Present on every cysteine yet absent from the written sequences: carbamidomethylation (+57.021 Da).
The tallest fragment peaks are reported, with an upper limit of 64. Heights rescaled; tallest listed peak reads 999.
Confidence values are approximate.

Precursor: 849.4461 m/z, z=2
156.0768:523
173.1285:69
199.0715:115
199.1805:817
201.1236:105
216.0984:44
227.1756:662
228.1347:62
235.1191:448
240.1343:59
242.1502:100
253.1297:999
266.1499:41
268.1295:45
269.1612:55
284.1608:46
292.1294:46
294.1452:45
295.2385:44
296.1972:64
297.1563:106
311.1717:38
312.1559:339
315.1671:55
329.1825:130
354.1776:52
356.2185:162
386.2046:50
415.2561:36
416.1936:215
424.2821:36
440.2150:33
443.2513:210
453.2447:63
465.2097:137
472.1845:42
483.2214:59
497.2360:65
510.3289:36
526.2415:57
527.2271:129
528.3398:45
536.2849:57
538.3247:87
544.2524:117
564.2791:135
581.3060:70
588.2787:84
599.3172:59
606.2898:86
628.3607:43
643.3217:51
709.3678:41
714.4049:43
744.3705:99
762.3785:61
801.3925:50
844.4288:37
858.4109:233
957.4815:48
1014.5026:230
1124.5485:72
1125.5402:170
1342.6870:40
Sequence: LIESIQGVGGTVQYPH (0.99)
Modified residues: none
Elemental formula: C76H120N20O24
Monoisotopic mass: 1696.8784 Da
Mass error: -0.5 ppm
Intensity explained: 73%
Backbone bonds with an ion: 13 of 15
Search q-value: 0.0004
Taxon: Caenorhabditis elegans
Measured neutral mass: 1696.878 Da
Termini: one end was not made by the enzyme
Residues whose order the peaks leave open: I5-Q6
Ion assignments: 156.0768 y1+, 173.1285 internal SI-CO, 199.1805 a2+, 201.1236 internal SI, 216.0984 internal GGT, 227.1756 b2+, 228.1347 internal VQ, 235.1191 y2-H2O+, 242.1502 internal IQ, 253.1297 y2+, 292.1294 internal QY, 311.1717 internal SIQ-H2O, 315.1671 internal VGGT, 329.1825 internal SIQ, 356.2185 b3+, 386.2046 internal SIQG, 415.2561 a4+, 416.1936 y3+, 443.2513 b4+, 526.2415 y4-H2O+, 527.2271 y4-NH3+, 538.3247 b5-H2O+, 544.2524 y4+, 643.3217 y5+, 744.3705 y6+, 801.3925 y7+, 858.4109 y8+, 957.4815 y9+, 1014.5026 y10+, 1124.5485 y11-H2O+, 1125.5402 y11-NH3+, 1342.6870 y13+

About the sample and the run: Organism: Caenorhabditis elegans. Digestion of the proteins employed chymotrypsin.